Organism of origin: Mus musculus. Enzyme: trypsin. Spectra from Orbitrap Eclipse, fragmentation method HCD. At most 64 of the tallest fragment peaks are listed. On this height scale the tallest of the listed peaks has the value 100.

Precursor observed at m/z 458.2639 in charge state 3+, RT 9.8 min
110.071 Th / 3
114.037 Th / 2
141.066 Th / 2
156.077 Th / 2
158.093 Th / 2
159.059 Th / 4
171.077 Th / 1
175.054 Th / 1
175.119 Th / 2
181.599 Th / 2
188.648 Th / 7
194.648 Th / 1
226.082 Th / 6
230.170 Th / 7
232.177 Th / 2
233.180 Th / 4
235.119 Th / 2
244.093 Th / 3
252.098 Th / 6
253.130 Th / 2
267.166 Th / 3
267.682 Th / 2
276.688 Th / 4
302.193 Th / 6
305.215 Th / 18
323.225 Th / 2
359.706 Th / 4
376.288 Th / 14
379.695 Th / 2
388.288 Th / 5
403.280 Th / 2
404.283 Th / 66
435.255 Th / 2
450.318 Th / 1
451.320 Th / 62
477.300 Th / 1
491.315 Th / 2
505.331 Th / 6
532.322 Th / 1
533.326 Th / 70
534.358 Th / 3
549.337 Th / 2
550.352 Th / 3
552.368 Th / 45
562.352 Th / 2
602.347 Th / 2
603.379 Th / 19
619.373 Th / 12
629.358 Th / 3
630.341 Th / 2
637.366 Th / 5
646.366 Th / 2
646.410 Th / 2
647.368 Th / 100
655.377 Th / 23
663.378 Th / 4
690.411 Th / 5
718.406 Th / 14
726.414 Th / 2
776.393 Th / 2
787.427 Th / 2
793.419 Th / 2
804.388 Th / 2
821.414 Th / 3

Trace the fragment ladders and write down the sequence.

The 3+ precursor at m/z 458.2639 corresponds to a neutral mass of 1371.770 Da.

y-ion ladder, read starting at the C-terminus, from H2O plus a proton (19.018):
y1 451.320: +432.302 = K(+304.21)
y2 552.368: +101.048 = T
y3 655.377: +103.009 = C
y4 726.414: +71.037 = A
Subtracting the last y ion from MH+: 646.36 = residues left unassigned

Reading the b ions from the N-terminus, with a proton (1.007) as the start:
b1 404.283: +403.276 = V with the terminal +304.21
b2 533.326: +129.043 = E
b3 647.368: +114.042 = N
b4 718.406: +71.038 = A
b5 821.414: +103.008 = C
Between the last b ion and the whole peptide (MH+ - H2O): 533.35 = a gap that may be K(+304.21) + T (this step gives no order)

The matched peptide reads (+304.21)-VENACTK(+304.21) and has a calculated mass of 1371.768 Da.

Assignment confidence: near certain, 99%
Matched peaks:
- 647.368: b3
- 533.326: b2
- 404.283: b1
- 451.320: y1
- 552.368: y2
- 655.377: y3
- 305.215: tag ion
- 376.288: a1
- 718.406: b4
- 619.373: a3
- 226.082: int. EN-H2O
- 505.331: a2
- 637.366: y3-H2O
- 690.411: a4
- 276.688: y2++
- 821.414: b5
- 244.093: int. EN
- 534.358: y2-H2O
- 629.358: b3-H2O
- 726.414: y4
- 804.388: b5-NH3
- 630.341: b3-NH3
- 267.682: y2-H2O++
- 793.419: a5
- 175.054: int. AC